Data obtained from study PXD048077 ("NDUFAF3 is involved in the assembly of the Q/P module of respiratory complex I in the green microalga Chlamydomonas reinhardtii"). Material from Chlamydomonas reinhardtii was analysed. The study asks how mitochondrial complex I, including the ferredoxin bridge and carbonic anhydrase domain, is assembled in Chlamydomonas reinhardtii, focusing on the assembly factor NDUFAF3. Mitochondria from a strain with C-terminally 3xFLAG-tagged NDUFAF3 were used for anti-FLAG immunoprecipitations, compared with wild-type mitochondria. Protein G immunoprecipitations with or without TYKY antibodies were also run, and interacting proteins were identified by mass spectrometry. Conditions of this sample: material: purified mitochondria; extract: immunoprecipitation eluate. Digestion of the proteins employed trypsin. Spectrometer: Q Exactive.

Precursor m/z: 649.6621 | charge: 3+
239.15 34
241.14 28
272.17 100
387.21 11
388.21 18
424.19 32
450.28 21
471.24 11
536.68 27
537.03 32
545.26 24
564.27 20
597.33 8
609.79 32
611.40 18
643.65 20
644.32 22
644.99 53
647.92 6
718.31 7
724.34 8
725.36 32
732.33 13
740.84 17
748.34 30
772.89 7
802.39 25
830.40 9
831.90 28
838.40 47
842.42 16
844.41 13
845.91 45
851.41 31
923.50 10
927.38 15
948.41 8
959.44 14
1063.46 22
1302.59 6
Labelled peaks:
- 272.17: y(2)
- 838.40: b(14)++
- 845.91: y(14)++
- 239.15: b(2)-H2O
- 609.79: y(10)++
- 450.28: b(4)-NH3
- 564.27: y(14)+++
- 643.65: precursor-H2O+++
- 740.84: y(12)++
- 842.42: b(7)-H2O
- 959.44: y(8)
- 732.33: y(12)-NH3++
- 844.41: y(7)
- 724.34: b(12)++
- 1302.59: b(11)-NH3
Possible sequences:
1. QKPIFDMKDESQIDPR (prob. 0.90)
PTMs: none
Formula: C84H135N23O28S
Theoretical neutral mass: 1945.9568 Da
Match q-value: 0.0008
Protein match: Succinate--CoA ligase [ADP-forming] subunit beta, mitochondrial (CHLRE_17g703700v5, A8IQ05)
Residues: 261-276
Taxon: Chlamydomonas reinhardtii
Neutral mass: 1945.964 Da
Stretches of unproven order: Q1-K2, P3-I4, F5-D6, M7-K8, E10-Q12, I13-D14, P15-R16